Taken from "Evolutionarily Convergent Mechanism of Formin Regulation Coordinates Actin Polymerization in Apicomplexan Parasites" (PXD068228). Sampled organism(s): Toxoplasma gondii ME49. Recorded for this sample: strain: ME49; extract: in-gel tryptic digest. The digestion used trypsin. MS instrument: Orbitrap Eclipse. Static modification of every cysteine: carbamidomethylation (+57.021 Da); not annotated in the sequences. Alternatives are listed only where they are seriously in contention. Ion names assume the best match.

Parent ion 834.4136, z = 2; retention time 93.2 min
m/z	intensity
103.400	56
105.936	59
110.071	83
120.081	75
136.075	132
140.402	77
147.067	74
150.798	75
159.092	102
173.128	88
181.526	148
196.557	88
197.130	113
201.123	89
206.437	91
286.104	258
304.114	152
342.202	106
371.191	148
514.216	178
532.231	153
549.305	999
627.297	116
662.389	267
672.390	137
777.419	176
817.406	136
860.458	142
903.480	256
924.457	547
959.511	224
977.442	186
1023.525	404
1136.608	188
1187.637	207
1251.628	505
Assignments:
immonium F: 120.081
int SI-CO: 173.128
int SI: 201.123
b3-H2O: 286.104
b3: 304.114
int IDL: 342.202
b5-H2O: 514.216
b5: 532.231
y5: 549.305
b6-H2O: 627.297
y6: 662.389
y7: 777.419
y8-CH4SO: 860.458
y8: 924.457
y9: 1023.525
y10: 1136.608
y11-CH4SO: 1187.637
y11: 1251.628
Putative IDs:
* ESSIDLVM[Oxidation]DLPGFTK: 99%
Mods: oxidation on M8
Elemental formula: C73H118N16O26S
Monoisotopic mass: 1666.8124 Da
Mass error: +0.2 ppm
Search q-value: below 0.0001
Precursor neutral mass: 1666.813 Da